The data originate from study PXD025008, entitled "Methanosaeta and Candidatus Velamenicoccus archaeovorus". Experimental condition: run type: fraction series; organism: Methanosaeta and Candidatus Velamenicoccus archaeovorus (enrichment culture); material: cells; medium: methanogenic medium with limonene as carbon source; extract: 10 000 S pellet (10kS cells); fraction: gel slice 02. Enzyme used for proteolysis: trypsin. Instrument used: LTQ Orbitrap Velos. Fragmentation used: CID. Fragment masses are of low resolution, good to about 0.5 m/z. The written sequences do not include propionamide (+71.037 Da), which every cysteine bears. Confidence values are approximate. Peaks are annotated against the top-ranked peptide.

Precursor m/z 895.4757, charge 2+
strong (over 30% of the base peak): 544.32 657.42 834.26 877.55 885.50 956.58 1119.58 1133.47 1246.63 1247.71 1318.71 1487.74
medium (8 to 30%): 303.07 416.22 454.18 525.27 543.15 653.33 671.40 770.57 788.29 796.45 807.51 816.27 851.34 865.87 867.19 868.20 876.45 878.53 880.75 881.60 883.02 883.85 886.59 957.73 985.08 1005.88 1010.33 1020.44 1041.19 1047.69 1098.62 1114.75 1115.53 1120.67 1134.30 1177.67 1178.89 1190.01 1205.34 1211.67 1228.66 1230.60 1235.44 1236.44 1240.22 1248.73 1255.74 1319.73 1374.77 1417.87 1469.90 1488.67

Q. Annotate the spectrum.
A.
303.07 → y3+ +GAR
416.22 → y4+ +I
544.32 → y5+ +Q
657.42 → y6+ +L
770.57 → y7+ +I
885.50 → y8+ +D
956.58 → y9+ +A
1119.58 → y10+ +Y
1247.71 → y11+ +Q
1318.71 → y12+ +A
1417.87 → y13+ +V
543.15 → b6+
671.40 → b7+ +Q
834.26 → b8+ +Y
1020.44 → b10+ +AD
1133.47 → b11+ +I
1246.63 → b12+ +L
1374.77 → b13+ +Q
1487.74 → b14+ +I
1230.60 → y11-NH3+
454.18 → b5-H2O+
525.27 → b6-H2O+
653.33 → b7-H2O+
1115.53 → b11-H2O+
1228.66 → b12-H2O+
957.73 → y9+ isotope
1120.67 → y10+ isotope
1134.30 → b11+ isotope
1248.73 → y11+ isotope
1319.73 → y12+ isotope
1488.67 → b14+ isotope

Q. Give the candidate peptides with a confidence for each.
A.
1) DVGTVAQYADILQIGAR - almost certain

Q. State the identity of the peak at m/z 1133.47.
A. The peak at m/z 1133.47 is assigned to b11+, which represents the first 11 residues (DVGTVAQYADI), charge 1+.